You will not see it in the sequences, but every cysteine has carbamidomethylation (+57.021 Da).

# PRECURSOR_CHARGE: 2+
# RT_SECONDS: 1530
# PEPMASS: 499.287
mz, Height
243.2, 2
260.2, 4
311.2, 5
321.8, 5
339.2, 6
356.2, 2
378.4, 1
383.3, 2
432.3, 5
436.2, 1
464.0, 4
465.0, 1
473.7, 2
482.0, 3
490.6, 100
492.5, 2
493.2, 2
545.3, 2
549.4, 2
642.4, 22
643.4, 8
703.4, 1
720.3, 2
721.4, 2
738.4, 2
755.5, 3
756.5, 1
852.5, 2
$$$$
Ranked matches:
  QNLPLGDLK	secure, 99%
PTMs: none
Calculated monoisotopic mass: 996.5604 Da
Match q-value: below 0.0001
Residues the ladder does not order: Q1-N2, P4-L5, G6-D7, L8-K9
Labelled peaks:
y2 260.2
y4 432.3
y6 642.4
y6^2+ 321.8
y7 755.5
b7 738.4
b3-NH3 339.2
b7-H2O 720.3
p-H2O^2+ 490.6
y6 isotope 643.4
y7 isotope 756.5

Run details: The sample analysed here came from Eubacterium limosum. Conditions of this sample: strain: ATCC 8486; material: cells; medium: defined medium with 50 mM proline betaine; treatment: growth substrate proline betaine. enzyme=trypsin. The mass spectrometer was Orbitrap Fusion. Fragment tolerance: 0.5 m/z.